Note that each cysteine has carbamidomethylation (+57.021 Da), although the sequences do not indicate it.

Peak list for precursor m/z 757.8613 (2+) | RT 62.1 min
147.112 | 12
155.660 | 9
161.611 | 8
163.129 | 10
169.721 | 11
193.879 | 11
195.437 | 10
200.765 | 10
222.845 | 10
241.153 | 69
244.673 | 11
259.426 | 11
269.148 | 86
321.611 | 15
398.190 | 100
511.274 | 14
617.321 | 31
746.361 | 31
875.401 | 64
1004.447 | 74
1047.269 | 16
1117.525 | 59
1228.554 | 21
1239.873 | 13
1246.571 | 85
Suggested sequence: (+26)-IEELEEEIEAER - toss-up, 40%; or (+26)-IEELEEELEAER - toss-up, 40%
The I/L forms fit the peaks equally well.
Measured neutral mass: 1513.708 Da
Fragment ions (top candidate):
147.112 | 12 none
155.660 | 9 none
161.611 | 8 none
163.129 | 10 none
169.721 | 11 none
193.879 | 11 none
195.437 | 10 none
200.765 | 10 none
222.845 | 10 none
241.153 | 69 a2
244.673 | 11 none
259.426 | 11 none
269.148 | 86 b2
321.611 | 15 none
398.190 | 100 b3
511.274 | 14 b4
617.321 | 31 y5
746.361 | 31 y6
875.401 | 64 y7
1004.447 | 74 y8
1047.269 | 16 none
1117.525 | 59 y9
1228.554 | 21 y10-18
1239.873 | 13 none
1246.571 | 85 y10

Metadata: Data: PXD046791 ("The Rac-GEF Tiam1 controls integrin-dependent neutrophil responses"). Source organism: Mus musculus. The study asks how the Rac-GEF Tiam1 controls neutrophil adhesion, migration and effector responses. Proteins binding nucleotide-free GST-Rac1-G15A were pulled down from fMLP-stimulated wild type and Tiam1 knockout mouse neutrophils and identified by mass spectrometry. Sample details: material: neutrophils; treatment: fMLP; bait GST-Rac1-G15A; extract: GST-Rac1-G15A pull-down, high-pH reversed-phase fractions. Digestion enzyme: trypsin. MS instrument: Orbitrap Fusion Lumos | fragmentation: HCD.